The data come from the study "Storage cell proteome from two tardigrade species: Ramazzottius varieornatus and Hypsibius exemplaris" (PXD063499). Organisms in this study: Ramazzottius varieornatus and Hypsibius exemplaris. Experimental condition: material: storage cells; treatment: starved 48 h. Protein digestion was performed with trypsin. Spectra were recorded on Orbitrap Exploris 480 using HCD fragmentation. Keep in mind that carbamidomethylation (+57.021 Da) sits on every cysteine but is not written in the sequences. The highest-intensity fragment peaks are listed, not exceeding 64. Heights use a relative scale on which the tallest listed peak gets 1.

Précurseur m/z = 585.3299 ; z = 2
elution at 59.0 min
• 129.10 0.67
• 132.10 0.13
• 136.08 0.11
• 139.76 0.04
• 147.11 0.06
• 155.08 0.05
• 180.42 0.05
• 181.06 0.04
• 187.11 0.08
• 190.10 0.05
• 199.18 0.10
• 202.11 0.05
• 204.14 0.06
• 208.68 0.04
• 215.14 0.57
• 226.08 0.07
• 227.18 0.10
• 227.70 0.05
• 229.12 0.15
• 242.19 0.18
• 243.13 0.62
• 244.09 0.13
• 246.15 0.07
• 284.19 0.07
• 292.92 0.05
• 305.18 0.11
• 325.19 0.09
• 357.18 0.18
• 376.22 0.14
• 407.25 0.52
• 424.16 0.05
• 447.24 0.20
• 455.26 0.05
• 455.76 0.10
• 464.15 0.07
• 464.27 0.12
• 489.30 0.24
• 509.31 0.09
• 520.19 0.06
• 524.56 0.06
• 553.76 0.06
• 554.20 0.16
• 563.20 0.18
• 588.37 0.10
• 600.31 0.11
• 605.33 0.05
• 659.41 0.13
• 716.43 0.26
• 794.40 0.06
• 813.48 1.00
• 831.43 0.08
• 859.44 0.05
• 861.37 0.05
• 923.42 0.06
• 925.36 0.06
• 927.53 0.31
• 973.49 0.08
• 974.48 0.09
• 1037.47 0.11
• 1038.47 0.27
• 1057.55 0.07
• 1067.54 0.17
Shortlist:
  LENPGAVLATGK | confident, 99%
Modifications: none
Molecular formula: C51H88N14O17
Theoretical neutral mass: 1168.6452 Da
Precursor error: +0.1 ppm
Explained intensity: 63%
Bonds covered: 10 of 11
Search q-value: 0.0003
From protein: Tectonic domain-containing protein (RvY_12635-1, A0A1D1VM63)
Residues: 62-73
Protein's organism: Ramazzottius varieornatus
Observed mass: 1168.645 Da
Order not shown by the fragments: L1-E2
Matched peaks:
147.11,y1+ +K
204.14,y2+ +G
305.18,y3+ +T
376.22,y4+ +A
489.30,y5+ +L
588.37,y6+ +V
659.41,y7+ +A
716.43,y8+ +G
813.48,y9+ +P
407.25,y9++
927.53,y10+ +N
464.27,y10++
243.13,b2+ +LE
357.18,b3+ +N
129.10,y1-H2O+
187.11,y2-NH3+
455.26,y10-H2O++
455.76,y10-NH3++
215.14,a2+
155.08,internal-PG
226.08,internal-EN-H2O
244.09,internal-EN
325.19,internal-PGAV
509.31,internal-PGAVLA